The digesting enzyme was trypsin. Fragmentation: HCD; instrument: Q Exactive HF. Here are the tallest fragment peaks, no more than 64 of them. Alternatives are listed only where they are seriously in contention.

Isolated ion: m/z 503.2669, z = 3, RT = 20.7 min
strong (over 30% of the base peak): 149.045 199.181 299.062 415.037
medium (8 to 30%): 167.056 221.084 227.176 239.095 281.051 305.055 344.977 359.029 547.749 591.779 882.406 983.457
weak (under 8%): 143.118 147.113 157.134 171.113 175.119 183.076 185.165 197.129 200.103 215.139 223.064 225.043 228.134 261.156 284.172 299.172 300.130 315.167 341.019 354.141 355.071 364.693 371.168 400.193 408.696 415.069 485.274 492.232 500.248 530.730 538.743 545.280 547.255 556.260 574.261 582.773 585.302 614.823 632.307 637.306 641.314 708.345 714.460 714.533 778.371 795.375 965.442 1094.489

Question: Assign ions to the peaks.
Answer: 147.11 y1 +K, 284.17 y2 +H, 500.25 y4 +SE, 637.31 y5 +H, 708.35 y6 +A, 795.38 y7 +S, 882.41 y8 +S, 983.46 y9 +T, 492.23 y9^2, 556.26 y10^2 +Q, 591.78 y11^2 +A, 641.31 y12^2 +V, 227.18 b2 +LL, 965.44 y9-H2O, 1094.49 y10-NH3, 547.26 y10-H2O^2, 547.75 y10-NH3^2, 582.77 y11-H2O^2, 632.31 y12-H2O^2, 199.18 a2, 299.17 int. VAQ, 354.14 int. HSE

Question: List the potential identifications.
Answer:
1. LLVAQTSSAHSEHK (very strong, 99%)

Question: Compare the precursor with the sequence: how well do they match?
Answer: The calculated m/z is 503.2670, so the error is -0.1 ppm.

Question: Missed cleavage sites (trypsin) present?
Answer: No, none.

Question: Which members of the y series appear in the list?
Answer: y1, y2, y4, y5, y6, y7, y8, y9, y10, y11 and y12.

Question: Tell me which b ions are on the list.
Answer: b2.